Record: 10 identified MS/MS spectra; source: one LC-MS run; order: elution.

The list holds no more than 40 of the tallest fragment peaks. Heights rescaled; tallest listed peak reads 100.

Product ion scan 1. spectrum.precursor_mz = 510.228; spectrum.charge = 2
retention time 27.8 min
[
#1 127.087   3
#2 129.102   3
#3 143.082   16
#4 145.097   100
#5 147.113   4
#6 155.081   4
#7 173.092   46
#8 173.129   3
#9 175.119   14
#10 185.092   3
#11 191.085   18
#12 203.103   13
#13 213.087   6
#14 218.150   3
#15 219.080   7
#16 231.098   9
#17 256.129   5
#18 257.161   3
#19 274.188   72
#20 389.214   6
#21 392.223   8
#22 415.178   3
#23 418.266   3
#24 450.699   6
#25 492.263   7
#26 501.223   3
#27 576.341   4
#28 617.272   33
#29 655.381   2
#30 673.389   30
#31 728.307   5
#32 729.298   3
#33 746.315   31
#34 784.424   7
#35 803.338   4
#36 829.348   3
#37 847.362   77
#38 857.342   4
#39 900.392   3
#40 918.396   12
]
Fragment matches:
ion	m/z
a2	145.097
b2-H2O	155.081
b2	173.092
y1	175.119
TE-CO internal	203.103
TE-H2O internal	213.087
TE internal	231.098
b3-H2O	256.129
y2-NH3	257.161
y2	274.188
y3	389.214
y6-H2O^2+	415.178
y7-H2O^2+	450.699
precursor-H2O^2+	501.223
y4	617.272
y5-H2O	728.307
y5	746.315
y6-H2O	829.348
y6	847.362
y7-H2O	900.392
y7	918.396
Proposed sequence: TATEC[+125.0477]DVR - 90%
Measured neutral mass: 1018.441 Da

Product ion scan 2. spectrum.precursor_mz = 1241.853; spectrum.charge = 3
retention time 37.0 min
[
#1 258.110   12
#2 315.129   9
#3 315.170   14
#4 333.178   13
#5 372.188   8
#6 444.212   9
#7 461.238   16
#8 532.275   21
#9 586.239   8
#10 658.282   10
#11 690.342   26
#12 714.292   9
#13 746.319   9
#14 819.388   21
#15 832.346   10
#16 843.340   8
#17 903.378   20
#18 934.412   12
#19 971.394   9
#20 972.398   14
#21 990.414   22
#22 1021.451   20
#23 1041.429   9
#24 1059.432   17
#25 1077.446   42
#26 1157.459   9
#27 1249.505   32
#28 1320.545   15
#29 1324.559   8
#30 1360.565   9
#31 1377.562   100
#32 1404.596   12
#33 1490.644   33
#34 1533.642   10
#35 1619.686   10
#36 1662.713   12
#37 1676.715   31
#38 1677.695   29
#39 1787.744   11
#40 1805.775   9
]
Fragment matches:
ion	m/z
EQ internal	258.110
EQG internal	315.129
y3-H2O	315.170
y3	333.178
b2	372.188
y4-NH3	444.212
y4	461.238
y5	532.275
PTEEE internal	586.239
b6	658.282
y7	690.342
PTEEEQ internal	714.292
y8	819.388
b8	832.346
b9	903.378
y9	934.412
b10-H2O	972.398
b10	990.414
y10	1021.451
b11-H2O	1059.432
b11	1077.446
b12-NH3	1157.459
y11	1249.505
y12	1320.545
y13	1377.562
b14	1404.596
y14	1490.644
b15	1533.642
y15	1619.686
y16	1676.715
y17-NH3	1787.744
Proposed sequence: K[+114.0429]EGGGDSSASSPTEEEQEQGEIGAC[+125.0477]SDEGTAQEGK - 90%
Measured neutral mass: 3722.537 Da

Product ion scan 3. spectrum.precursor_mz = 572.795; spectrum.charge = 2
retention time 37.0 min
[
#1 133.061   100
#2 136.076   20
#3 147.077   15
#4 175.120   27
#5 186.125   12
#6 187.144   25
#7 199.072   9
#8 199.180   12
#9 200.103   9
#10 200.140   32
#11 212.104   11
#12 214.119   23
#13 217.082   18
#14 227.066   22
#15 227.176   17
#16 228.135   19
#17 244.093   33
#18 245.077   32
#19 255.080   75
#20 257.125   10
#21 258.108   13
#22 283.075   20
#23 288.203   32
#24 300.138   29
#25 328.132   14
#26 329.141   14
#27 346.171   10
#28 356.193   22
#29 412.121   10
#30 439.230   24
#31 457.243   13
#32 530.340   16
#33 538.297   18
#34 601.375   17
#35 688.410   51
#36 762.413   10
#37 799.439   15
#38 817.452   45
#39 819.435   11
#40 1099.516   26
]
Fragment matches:
ion	m/z
y1	175.120
y2	288.203
a2	300.138
b2	328.132
y3	530.340
y4	601.375
y5	688.410
y6-H2O	799.439
y6	817.452
Proposed sequence: C[+125.0477]VESAK[+114.0429]IR - 90%
Measured neutral mass: 1143.575 Da

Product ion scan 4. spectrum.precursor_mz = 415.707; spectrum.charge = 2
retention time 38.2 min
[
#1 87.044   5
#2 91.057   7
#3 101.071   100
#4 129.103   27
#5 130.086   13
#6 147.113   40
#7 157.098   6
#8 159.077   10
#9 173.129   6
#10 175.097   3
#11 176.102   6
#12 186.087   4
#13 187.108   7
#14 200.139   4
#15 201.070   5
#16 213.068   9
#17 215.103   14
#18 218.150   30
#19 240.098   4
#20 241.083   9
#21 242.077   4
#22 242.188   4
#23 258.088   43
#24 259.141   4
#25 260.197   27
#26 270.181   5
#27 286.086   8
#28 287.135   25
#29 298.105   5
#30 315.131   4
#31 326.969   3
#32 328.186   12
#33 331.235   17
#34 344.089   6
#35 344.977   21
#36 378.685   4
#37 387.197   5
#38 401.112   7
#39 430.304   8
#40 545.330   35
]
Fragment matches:
ion	m/z
y1-H2O	129.103
y1-NH3	130.086
y1	147.113
y2-H2O	200.139
y2	218.150
a2	258.088
b2	286.086
DVL internal	328.186
y3	331.235
y6-NH3^2+	378.685
y6^2+	387.197
b3	401.112
y4	430.304
y5	545.330
Proposed sequence: GC[+125.0477]DVLAK - 90%
Measured neutral mass: 829.399 Da

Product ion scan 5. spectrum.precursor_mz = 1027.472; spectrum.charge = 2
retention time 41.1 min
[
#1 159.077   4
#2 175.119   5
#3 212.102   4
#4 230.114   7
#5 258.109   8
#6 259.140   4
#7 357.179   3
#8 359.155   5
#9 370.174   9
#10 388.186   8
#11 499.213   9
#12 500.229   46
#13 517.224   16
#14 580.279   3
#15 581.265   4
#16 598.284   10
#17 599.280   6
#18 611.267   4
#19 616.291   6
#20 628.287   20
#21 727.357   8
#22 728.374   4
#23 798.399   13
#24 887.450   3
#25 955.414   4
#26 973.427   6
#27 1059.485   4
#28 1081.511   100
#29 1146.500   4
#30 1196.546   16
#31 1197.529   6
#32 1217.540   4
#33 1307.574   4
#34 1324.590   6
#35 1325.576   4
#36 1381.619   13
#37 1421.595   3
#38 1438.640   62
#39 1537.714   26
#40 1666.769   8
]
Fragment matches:
ion	m/z
b2	159.077
y1	175.119
TQ-H2O internal	212.102
TQ internal	230.114
QE internal	258.109
QEV internal	357.179
TQE internal	359.155
b4-H2O	370.174
b4	388.186
b5-H2O	499.213
y3	500.229
b5	517.224
b6-H2O	598.284
y4-NH3	611.267
b6	616.291
y4	628.287
y5	727.357
y6	798.399
b10-H2O	955.414
b10	973.427
y9	1081.511
y10	1196.546
y11-NH3	1307.574
y11	1324.590
y12	1381.619
y13-NH3	1421.595
y13	1438.640
y14	1537.714
y15	1666.769
Proposed sequence: TGTQEVGGQDPGEAVQPC[+125.0477]R - 90%
Measured neutral mass: 2052.929 Da

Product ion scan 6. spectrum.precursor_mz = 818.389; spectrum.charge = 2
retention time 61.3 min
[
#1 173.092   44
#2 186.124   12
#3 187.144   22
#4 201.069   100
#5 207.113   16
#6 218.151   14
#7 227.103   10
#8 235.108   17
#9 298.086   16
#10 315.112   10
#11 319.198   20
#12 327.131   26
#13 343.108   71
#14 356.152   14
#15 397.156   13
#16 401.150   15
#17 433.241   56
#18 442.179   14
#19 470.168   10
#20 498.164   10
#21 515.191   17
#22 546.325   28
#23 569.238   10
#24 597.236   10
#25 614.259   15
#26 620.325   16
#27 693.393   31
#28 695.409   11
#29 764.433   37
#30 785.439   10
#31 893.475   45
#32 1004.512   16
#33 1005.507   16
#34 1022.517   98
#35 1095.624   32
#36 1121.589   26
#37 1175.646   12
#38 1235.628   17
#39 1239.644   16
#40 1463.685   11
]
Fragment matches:
ion	m/z
b2	173.092
y2	218.151
C[+125.0477]N-CO internal	315.112
y3	319.198
C[+125.0477]N internal	343.108
b3	401.150
y4	433.241
C[+125.0477]NV internal	442.179
b4-NH3	498.164
b4	515.191
y5	546.325
b5-NH3	597.236
b5	614.259
y6	693.393
y7	764.433
y8	893.475
y9-H2O	1004.512
y9-H2O M+1	1005.507
y9	1022.517
y10	1121.589
y11	1235.628
y12	1463.685
Proposed sequence: TAC[+125.0477]NVEEAFINTAK - 90%
Measured neutral mass: 1634.763 Da

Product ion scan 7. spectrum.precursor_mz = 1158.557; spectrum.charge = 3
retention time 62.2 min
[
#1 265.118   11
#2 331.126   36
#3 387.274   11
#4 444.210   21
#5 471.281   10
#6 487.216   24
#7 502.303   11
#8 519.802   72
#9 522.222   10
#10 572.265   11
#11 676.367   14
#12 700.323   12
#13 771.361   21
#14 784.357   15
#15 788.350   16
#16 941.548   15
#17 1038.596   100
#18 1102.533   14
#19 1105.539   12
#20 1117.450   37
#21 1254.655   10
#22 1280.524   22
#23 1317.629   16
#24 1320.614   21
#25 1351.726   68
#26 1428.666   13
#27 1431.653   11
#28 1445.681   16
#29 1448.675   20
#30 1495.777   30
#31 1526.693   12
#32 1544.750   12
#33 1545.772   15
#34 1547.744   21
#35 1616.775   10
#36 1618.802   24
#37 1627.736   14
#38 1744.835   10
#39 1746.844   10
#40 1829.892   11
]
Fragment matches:
ion	m/z
b2	265.118
y3	387.274
y8^2+	471.281
y4	502.303
y9^2+	519.802
b4	522.222
y12^2+	676.367
y8	941.548
y9	1038.596
y11	1254.655
y12	1351.726
b12-H2O	1445.681
y14	1495.777
Proposed sequence: TYEQIKVDENENC[+125.0477]SSLGSPSEPPQTLDLVR - 90%
Measured neutral mass: 3472.649 Da

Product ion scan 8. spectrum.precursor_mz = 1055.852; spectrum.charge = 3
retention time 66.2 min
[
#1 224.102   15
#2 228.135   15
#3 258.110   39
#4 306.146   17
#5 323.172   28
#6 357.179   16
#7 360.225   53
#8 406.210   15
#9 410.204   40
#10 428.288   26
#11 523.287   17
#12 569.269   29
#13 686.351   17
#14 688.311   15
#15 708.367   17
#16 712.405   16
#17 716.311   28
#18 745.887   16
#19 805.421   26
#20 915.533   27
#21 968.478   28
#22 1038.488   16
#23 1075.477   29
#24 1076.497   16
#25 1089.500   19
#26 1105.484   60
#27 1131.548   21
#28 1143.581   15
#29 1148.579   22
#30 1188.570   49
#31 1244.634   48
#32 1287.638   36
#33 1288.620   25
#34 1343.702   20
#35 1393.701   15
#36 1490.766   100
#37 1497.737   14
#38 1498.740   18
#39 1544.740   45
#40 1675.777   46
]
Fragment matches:
ion	m/z
VQ internal	228.135
QE internal	258.110
PPQ internal	323.172
VQE internal	357.179
y2	360.225
YK[GG] internal	406.210
PPQS internal	410.204
y3	523.287
YYK[GG] internal	569.269
y4	686.351
y12^2+	745.887
b10	1075.477
b11	1188.570
b12	1287.638
y11	1393.701
y12	1490.766
b14	1544.740
b15	1675.777
Proposed sequence: VSGDYGHPVYIVQEMPPQSPANIYYK[GG]V - 90%
Intensity explained: 54%; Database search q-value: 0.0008; Measured neutral mass: 3164.534 Da

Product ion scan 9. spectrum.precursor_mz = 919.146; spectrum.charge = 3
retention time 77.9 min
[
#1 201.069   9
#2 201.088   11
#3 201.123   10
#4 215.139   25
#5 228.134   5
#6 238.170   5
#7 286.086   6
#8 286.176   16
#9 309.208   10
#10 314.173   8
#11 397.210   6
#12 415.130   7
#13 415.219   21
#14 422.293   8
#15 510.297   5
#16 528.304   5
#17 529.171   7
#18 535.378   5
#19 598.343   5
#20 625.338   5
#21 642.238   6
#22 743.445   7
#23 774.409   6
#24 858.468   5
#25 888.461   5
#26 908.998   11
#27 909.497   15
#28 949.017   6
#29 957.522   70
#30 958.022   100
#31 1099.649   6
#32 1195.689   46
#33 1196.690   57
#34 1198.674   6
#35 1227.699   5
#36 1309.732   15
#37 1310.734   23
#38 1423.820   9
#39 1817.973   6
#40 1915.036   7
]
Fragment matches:
ion	m/z
b2	201.123
C[+125.0477]GE internal	415.130
C[+125.0477]GEN internal	529.171
y6	743.445
y7	858.468
y15^2+	908.998
y15^2+ M+1	909.497
y16-NH3^2+	949.017
y16^2+	957.522
y16^2+ M+1	958.022
y9	1099.649
y10	1227.699
Proposed sequence: TVC[+125.0477]GENLPPLTYDQLKDLNLLDR - 90%
Measured neutral mass: 2754.416 Da

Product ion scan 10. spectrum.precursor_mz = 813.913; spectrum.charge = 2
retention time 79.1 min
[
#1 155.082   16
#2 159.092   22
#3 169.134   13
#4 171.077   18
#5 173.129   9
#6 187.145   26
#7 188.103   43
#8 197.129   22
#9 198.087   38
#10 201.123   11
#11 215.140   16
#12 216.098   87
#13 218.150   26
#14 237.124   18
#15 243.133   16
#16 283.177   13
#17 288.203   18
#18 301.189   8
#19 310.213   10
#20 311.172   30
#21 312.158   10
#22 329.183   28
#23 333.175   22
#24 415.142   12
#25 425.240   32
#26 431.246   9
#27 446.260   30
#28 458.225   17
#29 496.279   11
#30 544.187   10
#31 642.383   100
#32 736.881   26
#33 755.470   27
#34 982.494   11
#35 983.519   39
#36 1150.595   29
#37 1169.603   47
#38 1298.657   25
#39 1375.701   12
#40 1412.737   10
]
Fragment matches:
ion	m/z
Imm-W	159.092
PV-CO internal	169.134
TL-CO internal	187.145
a2	188.103
PV internal	197.129
b2-H2O	198.087
y2-NH3	201.123
TL internal	215.140
b2	216.098
y2	218.150
LE internal	243.133
a3	301.189
LPV internal	310.213
b3-H2O	311.172
b3-NH3	312.158
b3	329.183
y3	333.175
WC[+125.0477] internal	415.142
PVID internal	425.240
y4	446.260
b4	458.225
PVIDA internal	496.279
EWC[+125.0477] internal	544.187
y6	642.383
y7	755.470
y8	983.519
y9	1169.603
y10	1298.657
Proposed sequence: NTLEWC[+125.0477]LPVIDAK - 90%
Measured neutral mass: 1625.811 Da

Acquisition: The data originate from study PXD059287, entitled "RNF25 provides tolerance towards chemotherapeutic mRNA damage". Taxon: Homo sapiens. Experimental condition: strain: HAP1; material: cells; dose: 5 µM; time: 4 hours; extract: diGly (ubiquitin remnant) peptide enrichment. Enzyme used for proteolysis: trypsin. MS2 spectra: HCD, acquired on Q Exactive Plus.